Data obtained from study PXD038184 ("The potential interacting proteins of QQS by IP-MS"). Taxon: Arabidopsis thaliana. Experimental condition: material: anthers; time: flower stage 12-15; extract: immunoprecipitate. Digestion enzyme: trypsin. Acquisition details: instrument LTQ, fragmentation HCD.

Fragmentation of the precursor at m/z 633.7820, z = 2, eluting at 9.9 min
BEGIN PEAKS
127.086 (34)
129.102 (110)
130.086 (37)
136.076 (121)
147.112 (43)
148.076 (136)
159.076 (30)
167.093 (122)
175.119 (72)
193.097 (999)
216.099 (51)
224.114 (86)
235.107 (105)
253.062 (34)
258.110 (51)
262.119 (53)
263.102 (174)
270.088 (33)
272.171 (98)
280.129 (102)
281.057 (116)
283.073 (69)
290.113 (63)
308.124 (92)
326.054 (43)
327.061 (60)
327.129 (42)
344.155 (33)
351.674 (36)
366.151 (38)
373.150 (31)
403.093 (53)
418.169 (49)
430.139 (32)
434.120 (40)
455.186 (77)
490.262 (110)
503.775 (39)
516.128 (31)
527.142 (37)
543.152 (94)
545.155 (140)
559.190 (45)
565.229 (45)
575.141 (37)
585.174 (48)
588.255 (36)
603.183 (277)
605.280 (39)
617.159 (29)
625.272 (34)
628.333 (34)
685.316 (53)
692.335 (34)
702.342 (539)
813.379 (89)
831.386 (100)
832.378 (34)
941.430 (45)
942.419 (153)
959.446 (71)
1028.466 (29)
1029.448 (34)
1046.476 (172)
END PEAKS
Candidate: [Carbamidomethyl]-YSQEPDNQTK, leaning
Ions assigned: 129.102 (y1-H2O), 130.086 (y1-NH3), 136.076 (Imm-Y), 147.112 (y1), 193.097 (a1), 216.099 (internal SQ), 258.110 (internal QE), 280.129 (a2), 290.113 (b2-H2O), 308.124 (b2), 327.129 (internal PDN), 344.155 (internal NQT), 351.674 (y6²⁺), 418.169 (b3-H2O), 455.186 (internal PDNQ), 490.262 (y4), 565.229 (b4), 588.255 (y5-NH3), 605.280 (y5), 625.272 (p-NH3²⁺), 685.316 (y6-NH3), 702.342 (y6), 813.379 (y7-H2O), 831.386 (y7), 941.430 (y8-H2O), 942.419 (y8-NH3), 959.446 (y8), 1028.466 (y9-H2O), 1029.448 (y9-NH3), 1046.476 (y9)